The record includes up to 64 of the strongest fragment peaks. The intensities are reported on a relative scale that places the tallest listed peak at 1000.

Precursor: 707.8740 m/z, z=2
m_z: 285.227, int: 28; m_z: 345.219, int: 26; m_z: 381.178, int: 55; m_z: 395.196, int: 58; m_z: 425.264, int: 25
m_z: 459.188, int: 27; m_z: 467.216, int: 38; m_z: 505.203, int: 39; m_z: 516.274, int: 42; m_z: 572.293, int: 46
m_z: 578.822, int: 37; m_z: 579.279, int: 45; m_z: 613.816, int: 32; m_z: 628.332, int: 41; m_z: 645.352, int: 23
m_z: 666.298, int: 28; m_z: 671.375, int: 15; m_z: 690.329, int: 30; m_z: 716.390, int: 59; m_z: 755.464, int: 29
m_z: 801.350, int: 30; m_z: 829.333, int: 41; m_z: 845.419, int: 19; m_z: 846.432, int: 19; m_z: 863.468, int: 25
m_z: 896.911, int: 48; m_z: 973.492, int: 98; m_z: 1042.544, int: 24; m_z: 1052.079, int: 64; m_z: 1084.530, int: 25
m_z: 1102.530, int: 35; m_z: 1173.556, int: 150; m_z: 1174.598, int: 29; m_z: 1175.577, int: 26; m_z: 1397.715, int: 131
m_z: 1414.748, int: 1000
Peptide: KLAEQEAHYAVR 99%
Mods: none | Molecular formula: C62H99N19O19 | Calculated mass: 1413.7365 Da | Share of listed intensity explained: 60% | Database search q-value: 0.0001 | Protein: GTPase IMAP family member 4 (GIMAP4, Q9NUV9) | Protein's organism: Homo sapiens | Order not fixed by the main ion series: K1-L2, H8-Y9, A10-R12
Fragment matches: 345.219 y3, 645.352 y5, 716.390 y6, 845.419 y7, 973.492 y8, 1102.530 y9, 1173.556 y10, 628.332 y5-NH3, 1084.530 y9-H2O, 285.227 a3, 1414.748 precursor

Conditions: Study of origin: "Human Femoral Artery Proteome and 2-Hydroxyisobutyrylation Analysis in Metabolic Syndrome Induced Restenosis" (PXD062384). The sample originates from Homo sapiens. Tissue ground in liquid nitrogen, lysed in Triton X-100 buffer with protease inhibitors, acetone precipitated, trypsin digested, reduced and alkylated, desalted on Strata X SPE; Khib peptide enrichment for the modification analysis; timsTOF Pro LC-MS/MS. The proteins were cleaved with trypsin. Tandem mass spectra were obtained on timsTOF Pro. Processing: isotope clusters collapsed and converted to charge 1; other peaks left as measured.